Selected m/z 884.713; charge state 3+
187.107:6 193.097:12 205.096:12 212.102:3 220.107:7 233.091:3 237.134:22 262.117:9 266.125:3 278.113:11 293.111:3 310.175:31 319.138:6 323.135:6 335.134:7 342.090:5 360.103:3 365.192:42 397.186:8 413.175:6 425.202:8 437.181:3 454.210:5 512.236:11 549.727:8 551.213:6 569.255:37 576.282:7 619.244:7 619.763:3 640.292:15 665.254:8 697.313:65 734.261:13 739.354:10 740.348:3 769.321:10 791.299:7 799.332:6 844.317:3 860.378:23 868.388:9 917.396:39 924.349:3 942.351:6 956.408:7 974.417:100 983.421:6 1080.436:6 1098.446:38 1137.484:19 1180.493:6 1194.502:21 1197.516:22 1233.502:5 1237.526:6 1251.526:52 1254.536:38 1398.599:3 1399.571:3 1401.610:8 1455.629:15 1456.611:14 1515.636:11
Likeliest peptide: VHQPNYEDDVGFGGYGGYGAGSDYK, 0.99
Chemical formula: C118H158N30O41; Calculated monoisotopic mass: 2651.1201 Da; Intensity explained: 82%; Species: Arabidopsis thaliana
Peak labels:
* 205.096 = internal-GF
* 212.102 = internal-PN
* 237.134 = b2
* 262.117 = internal-GFG
* 266.125 = internal-HQ
* 278.113 = internal-NY
* 293.111 = internal-YE
* 310.175 = y2
* 319.138 = internal-GFGG
* 335.134 = internal-GGYG
* 342.090 = internal-EDD-H2O
* 360.103 = internal-EDD
* 365.192 = b3
* 425.202 = y3
* 512.236 = y4
* 549.727 = b9(2+)
* 569.255 = y5
* 576.282 = b5
* 640.292 = y6
* 697.313 = y7
* 734.261 = internal-PNYEDD
* 739.354 = b6
* 860.378 = y8
* 868.388 = b7
* 917.396 = y9
* 956.408 = y10-H2O
* 974.417 = y10
* 983.421 = b8
* 1080.436 = b9-H2O
* 1098.446 = b9
* 1137.484 = y11
* 1180.493 = b10-NH3
* 1194.502 = y12
* 1197.516 = b10
* 1251.526 = y13
* 1254.536 = b11
* 1398.599 = y14
* 1401.610 = b12
* 1515.636 = b14

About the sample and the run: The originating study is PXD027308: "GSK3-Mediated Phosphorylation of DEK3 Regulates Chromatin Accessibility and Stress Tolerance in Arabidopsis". Source species: Arabidopsis thaliana. Experimental condition: material: seedling nuclei; time: 10 days old; genotype: DEK3 T313D-GFP (phospho-mimic); treatment: GFP immunoprecipitation; extract: anti-GFP pull-down of cross-linked nuclear extract. Proteins were subjected to digestion with trypsin. Setup: Q Exactive, HCD.